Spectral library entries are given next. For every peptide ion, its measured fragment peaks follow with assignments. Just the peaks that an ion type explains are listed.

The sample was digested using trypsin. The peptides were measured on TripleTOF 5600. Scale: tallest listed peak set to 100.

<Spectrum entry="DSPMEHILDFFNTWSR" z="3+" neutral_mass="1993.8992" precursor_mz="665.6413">
<mzs>159.094 262.156 267.109 448.231 495.204 549.283 608.283 645.306 646.305 663.320 697.259 792.377 793.356 810.389 923.432 957.459 1055.452 1072.472 1185.507 1185.576 1298.675 1332.574</mzs>
<intensities>9.17 28.22 13.57 49.78 30.54 47.71 24.10 10.42 38.43 100.00 7.68 5.52 14.88 37.38 8.78 9.95 7.39 28.20 10.11 5.70 2.01 5.32</intensities>
<ann>"Imm-W" "y_2" "internal EH" "y_3" "internal PMEH" "y_4" "internal PMEHI" "y_5-H2O" "y_5-NH3" "y_5" "b_6" "y_6-H2O" "y_6-NH3" "y_6" "b_8" "y_7" "y_8-NH3" "y_8" "b_10" "y_9" "y_10" "b_11"</ann>
</Spectrum>
Estimated confidence: very strong, 99%

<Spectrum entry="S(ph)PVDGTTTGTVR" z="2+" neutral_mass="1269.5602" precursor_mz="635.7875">
<mzs>167.081 257.160 265.058 266.149 274.184 364.129 381.178 432.258 586.797 627.279 735.406 774.423 775.406 792.425 889.448 890.427 907.447 1006.519</mzs>
<intensities>6.65 7.48 5.82 100.00 5.82 15.82 17.98 12.66 22.92 18.56 16.82 4.15 6.16 48.71 7.52 14.12 47.08 7.52</intensities>
<ann>"b_2-H3PO4" "y_2-NH3" "b_2" "b_3-H3PO4" "y_2" "b_3" "b_4-H3PO4" "y_4" "prec-H3PO4 2+" "prec-NH3 2+" "y_7" "y_8-H2O" "y_8-NH3" "y_8" "y_9-H2O" "y_9-NH3" "y_9" "y_10"</ann>
</Spectrum>
Estimated confidence: very strong, 99%